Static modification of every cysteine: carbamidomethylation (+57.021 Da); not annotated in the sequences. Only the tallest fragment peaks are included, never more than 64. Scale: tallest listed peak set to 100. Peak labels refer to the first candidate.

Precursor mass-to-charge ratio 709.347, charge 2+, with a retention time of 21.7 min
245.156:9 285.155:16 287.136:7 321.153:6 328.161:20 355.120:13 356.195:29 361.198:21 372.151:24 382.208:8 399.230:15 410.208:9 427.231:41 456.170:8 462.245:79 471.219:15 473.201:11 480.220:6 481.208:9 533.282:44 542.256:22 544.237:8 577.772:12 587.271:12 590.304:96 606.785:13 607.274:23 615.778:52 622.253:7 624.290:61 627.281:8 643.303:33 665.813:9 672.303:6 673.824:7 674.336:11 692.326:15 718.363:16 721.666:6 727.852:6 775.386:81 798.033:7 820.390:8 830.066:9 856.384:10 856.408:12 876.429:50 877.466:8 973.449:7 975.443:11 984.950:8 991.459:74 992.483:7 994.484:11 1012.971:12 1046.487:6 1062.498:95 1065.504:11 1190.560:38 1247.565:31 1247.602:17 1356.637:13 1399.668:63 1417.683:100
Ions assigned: 361.198 y2 +WR; 462.245 y3 +T; 533.282 y4 +A; 590.304 y5 +G; 718.363 y6 +Q; 775.386 y7 +G; 876.429 y8 +T; 991.459 y9 +D; 1062.498 y10 +A; 1190.560 y11 +Q; 1247.565 y12 +G; 624.290 y12++; 673.824 y13++ +V; 356.195 b4; 427.231 b5 +A; 542.256 b6 +D; 643.303 b7 +T; 973.449 y9-H2O; 587.271 y11-NH3++; 615.778 y12-NH3++; 410.208 b5-NH3; 1417.683 precursor; 285.155 VGQ internal; 287.136 TGQ internal; 372.151 GQAD internal
Best hit: AVGQADTGQGATWR - very high, 99%
PTMs: none | Share of listed intensity explained: 69% | Bond coverage: 12 of 13 | Source protein: 33 kDa chaperonin (hslO, B8GYL6) | Residues: 173-186 | Taxon: Caulobacter vibrioides | Observed mass: 1416.679 Da | Peptide ends: one end was not made by the enzyme

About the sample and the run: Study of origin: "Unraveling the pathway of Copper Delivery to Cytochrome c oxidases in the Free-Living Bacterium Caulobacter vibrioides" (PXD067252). organism=Caulobacter vibrioides NA1000. Conditions of this sample: strain: NA1000; material: whole cells. Protease: trypsin. The experiment used timsTOF Pro as its mass spectrometer.